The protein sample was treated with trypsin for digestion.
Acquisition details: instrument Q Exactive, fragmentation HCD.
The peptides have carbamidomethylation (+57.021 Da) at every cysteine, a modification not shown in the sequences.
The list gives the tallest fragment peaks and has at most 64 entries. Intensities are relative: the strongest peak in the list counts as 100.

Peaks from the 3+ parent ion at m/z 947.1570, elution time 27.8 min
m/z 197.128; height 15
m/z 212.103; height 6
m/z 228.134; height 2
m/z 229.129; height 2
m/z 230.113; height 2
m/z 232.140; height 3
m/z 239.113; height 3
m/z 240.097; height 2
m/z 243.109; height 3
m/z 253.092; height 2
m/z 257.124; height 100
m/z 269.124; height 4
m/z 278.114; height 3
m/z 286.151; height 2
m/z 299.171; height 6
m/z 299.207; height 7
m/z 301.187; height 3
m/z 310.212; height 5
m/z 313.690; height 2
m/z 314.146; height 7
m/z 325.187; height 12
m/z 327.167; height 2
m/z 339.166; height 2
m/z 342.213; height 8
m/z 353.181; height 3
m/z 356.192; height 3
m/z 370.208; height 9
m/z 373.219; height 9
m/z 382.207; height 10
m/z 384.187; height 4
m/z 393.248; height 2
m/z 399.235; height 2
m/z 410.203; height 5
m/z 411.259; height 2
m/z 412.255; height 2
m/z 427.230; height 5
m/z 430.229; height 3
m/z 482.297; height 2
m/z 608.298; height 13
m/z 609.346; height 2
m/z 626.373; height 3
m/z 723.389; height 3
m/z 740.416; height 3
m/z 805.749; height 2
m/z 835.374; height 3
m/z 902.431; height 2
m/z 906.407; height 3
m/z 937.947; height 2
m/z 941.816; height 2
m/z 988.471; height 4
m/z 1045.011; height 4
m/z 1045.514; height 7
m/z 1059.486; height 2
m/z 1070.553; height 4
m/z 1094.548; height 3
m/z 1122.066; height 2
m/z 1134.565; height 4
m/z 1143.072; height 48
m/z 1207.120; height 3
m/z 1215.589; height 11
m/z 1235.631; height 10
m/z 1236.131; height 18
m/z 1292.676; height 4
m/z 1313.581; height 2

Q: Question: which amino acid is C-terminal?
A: Arginine [R].

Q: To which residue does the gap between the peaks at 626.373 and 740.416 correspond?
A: Gap of 114.043 observed, consistent with residue mass 114.043 for asparagine (N).

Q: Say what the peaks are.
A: 373.219 -> y3 | 626.373 -> y5 | 313.690 -> y5++ | 740.416 -> y6 | 1215.589 -> y10 | 608.298 -> y10++ | 902.431 -> y15++ | 937.947 -> y16++ | 988.471 -> y17++ | 1045.011 -> y18++ | 1094.548 -> y19++ | 1143.072 -> y20++ | 1207.120 -> y21++ | 1235.631 -> y22++ | 257.124 -> b3 | 370.208 -> b4 | 427.230 -> b5 | 356.192 -> y3-NH3 | 609.346 -> y5-NH3 | 723.389 -> y6-NH3 | 1313.581 -> y11-NH3 | 1134.565 -> y20-NH3++ | 239.113 -> b3-H2O | 240.097 -> b3-NH3 | 353.181 -> b4-NH3 | 410.203 -> b5-NH3 | 229.129 -> a3 | 342.213 -> a4 | 399.235 -> a5 | 197.128 -> PV internal | 212.103 -> NP internal | 230.113 -> TQ internal | 299.171 -> NAL internal | 299.207 -> LGK internal | 310.212 -> PVI internal | 411.259 -> PVIT internal | 482.297 -> PVITA internal | 1045.514 -> y18++ isotope | 1236.131 -> y22++ isotope

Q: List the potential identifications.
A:
* ANALGKPVITATQMLDSMQENPRPTR [high]

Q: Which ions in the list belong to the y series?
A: y3, y5, y6, y10, y15, y16, y17, y18, y19, y20, y21 and y22.

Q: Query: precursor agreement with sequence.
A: Referenced to the computed m/z of 947.1566, the error is +0.4 ppm.

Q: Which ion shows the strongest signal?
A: The ion at m/z 257.124 is b3, corresponding to the first 3 residues (ANA), charge 1+.

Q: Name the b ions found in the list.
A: b3, b4 and b5.